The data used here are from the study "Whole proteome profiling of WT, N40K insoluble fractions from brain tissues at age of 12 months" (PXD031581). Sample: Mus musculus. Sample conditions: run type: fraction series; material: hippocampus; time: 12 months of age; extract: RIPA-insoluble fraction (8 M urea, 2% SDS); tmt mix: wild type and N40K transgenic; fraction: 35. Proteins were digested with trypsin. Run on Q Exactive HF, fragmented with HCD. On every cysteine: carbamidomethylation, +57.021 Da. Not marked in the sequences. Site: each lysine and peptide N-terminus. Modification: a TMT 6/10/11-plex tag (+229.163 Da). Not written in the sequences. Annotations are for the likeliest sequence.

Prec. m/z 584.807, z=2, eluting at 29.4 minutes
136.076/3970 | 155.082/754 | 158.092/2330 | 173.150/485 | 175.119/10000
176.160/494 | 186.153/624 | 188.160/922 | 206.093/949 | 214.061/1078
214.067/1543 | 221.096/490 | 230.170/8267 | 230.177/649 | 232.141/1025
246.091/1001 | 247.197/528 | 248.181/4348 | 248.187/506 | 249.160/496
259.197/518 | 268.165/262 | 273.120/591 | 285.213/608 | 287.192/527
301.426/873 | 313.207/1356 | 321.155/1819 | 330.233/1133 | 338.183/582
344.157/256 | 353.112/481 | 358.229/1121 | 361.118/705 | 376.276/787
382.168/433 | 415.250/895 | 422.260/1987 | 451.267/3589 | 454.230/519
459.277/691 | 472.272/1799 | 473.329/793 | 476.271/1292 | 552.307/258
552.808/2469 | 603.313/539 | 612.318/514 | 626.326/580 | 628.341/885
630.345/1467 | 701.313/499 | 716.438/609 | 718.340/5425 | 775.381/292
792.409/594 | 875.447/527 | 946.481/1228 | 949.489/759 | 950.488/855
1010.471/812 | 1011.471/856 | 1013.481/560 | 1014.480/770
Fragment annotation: y1 +R at 175.119; y2 +Y at 338.183; y3 +I at 451.267; b1 +Q at 358.229; b2 +N at 472.272; b3 +M at 603.313; b4 +D at 718.340; y1-NH3 at 158.092; y2-NH3 at 321.155; b4-NH3 at 701.313; a1 at 330.233; int. NMD at 361.118; imm. Y at 136.076; tag ion at 230.170
Matches:
#1 QNMDIYR (0.99)
Mods: only the fixed ones
Formula: C47[13C]4H82N13[15N]O15S
Monoisotopic mass: 1167.5909 Da
Explained intensity: 49%
Bond coverage: 6 of 6
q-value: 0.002
Source protein: RNA-binding protein 5 (Rbm5, Q91YE7)
Measured neutral mass: 1167.599 Da
Residues whose order the peaks leave open: none